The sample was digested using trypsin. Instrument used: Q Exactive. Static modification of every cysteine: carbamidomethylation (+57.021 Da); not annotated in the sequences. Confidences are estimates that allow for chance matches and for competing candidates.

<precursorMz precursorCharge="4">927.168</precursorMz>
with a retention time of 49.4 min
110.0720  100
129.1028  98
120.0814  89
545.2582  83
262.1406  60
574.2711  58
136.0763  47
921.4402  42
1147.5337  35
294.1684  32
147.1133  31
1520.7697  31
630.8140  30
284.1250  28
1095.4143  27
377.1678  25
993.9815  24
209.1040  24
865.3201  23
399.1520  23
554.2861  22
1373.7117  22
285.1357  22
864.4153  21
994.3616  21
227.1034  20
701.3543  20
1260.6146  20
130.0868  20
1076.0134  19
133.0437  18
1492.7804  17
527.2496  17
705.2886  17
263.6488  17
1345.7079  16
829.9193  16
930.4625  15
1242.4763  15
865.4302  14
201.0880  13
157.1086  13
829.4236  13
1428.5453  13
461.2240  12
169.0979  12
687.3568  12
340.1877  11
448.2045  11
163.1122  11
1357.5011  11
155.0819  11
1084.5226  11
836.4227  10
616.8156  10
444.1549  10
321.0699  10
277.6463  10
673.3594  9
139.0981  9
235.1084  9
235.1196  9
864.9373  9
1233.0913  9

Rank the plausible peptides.
RHPYFYGPELLFHAEEYKADFTECCPADDK
Confidence: firm

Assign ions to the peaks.
  110.0720 Imm-H
  120.0814 Imm-F
  129.1028 y1-18
  130.0868 y1-17
  133.0437 Imm-C(cam)
  136.0763 Imm-Y
  147.1133 y1
  155.0819 internal-GP
  169.0979 internal-PA
  201.0880 internal-AE
  209.1040 internal-HA
  227.1034 internal-PE
  235.1196 internal-HP
  262.1406 y2
  277.6463 b4^2
  284.1250 internal-GPE
  285.1357 internal-FH
  294.1684 b2
  321.0699 internal-CC
  340.1877 internal-PEL
  377.1678 y3
  399.1520 internal-PADD
  444.1549 internal-CPAD
  448.2045 y4
  461.2240 b7^2
  527.2496 y5-18
  545.2582 y5
  554.2861 b4
  574.2711 b9^2
  630.8140 b10^2
  673.3594 a5
  687.3568 b11^2
  701.3543 b5
  705.2886 y6
  829.4236 b13^2
  829.9193 b13^2 iso1
  836.4227 a6
  864.4153 b6
  864.9373 b14^2
  865.3201 y7
  921.4402 b7
  993.9815 b16^2
  994.3616 y8
  1095.4143 y9
  1147.5337 b9
  1242.4763 y10
  1260.6146 b10
  1345.7079 a11
  1357.5011 y11
  1373.7117 b11
  1428.5453 y12
  1492.7804 a12
  1520.7697 b12

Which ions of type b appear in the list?
b2, b4, b5, b6, b7, b9, b10, b11, b12, b13, b14 and b16.

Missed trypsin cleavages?
Yes, 2: after R1 and K18.